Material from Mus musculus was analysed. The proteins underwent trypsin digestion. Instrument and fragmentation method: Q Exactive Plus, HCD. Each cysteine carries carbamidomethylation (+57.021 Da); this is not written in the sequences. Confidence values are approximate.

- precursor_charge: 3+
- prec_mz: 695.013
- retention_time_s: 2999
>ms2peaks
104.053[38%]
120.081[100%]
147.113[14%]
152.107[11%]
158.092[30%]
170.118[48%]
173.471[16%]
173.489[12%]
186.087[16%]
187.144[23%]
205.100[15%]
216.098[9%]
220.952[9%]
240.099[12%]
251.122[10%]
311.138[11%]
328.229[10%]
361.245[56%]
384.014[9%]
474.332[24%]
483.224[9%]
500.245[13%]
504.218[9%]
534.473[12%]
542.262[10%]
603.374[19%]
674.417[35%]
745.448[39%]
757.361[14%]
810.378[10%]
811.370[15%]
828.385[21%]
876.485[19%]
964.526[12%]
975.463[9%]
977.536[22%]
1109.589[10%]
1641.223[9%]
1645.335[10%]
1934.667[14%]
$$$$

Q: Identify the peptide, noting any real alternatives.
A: NATNVEQAFMTMAAEIK[hydroxyisobutyryl]K (prob. 90%)

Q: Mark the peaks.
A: imm(M) = 104.053; imm(F) = 120.081; y1 = 147.113; a2 = 158.092; b2 = 186.087; TN internal = 216.098; y2 = 361.245; y3 = 474.332; b5-NH3 = 483.224; b5 = 500.245; y4 = 603.374; y5 = 674.417; y6 = 745.448; b7 = 757.361; b8-H2O = 810.378; b8-NH3 = 811.370; b8 = 828.385; y7 = 876.485; b9 = 975.463; y8 = 977.536

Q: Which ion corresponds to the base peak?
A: m/z 120.081 represents imm(F), namely the immonium ion of phenylalanine.

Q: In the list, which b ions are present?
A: b2, b5, b7, b8 and b9.

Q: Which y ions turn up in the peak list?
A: y1, y2, y3, y4, y5, y6, y7 and y8.